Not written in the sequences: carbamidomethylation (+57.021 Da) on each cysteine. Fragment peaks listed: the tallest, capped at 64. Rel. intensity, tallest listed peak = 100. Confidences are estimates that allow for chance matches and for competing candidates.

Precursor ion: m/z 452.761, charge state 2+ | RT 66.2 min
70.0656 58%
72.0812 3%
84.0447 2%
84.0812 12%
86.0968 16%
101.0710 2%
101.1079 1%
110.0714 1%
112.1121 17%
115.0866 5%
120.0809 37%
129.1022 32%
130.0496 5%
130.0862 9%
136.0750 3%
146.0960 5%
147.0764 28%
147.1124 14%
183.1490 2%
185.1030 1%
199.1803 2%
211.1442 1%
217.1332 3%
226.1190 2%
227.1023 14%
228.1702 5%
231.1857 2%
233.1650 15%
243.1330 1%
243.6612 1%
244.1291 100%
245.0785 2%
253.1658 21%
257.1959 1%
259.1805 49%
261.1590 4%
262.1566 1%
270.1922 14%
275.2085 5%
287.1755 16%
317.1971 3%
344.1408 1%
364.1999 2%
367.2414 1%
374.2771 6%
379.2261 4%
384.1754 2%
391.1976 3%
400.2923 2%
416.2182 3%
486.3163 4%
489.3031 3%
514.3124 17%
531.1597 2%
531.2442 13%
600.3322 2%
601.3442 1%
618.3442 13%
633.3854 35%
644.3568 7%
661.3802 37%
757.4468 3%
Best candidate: no confident match
Precursor neutral mass: 903.507 Da

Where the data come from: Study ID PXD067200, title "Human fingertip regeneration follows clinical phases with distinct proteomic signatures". Species of origin: Homo sapiens. Sample details: material: wound fluid; clinical group: fingertip amputation wound; treatment: silicone finger cap. The peptides come from proteins digested with trypsin. MS instrument: Q Exactive HF.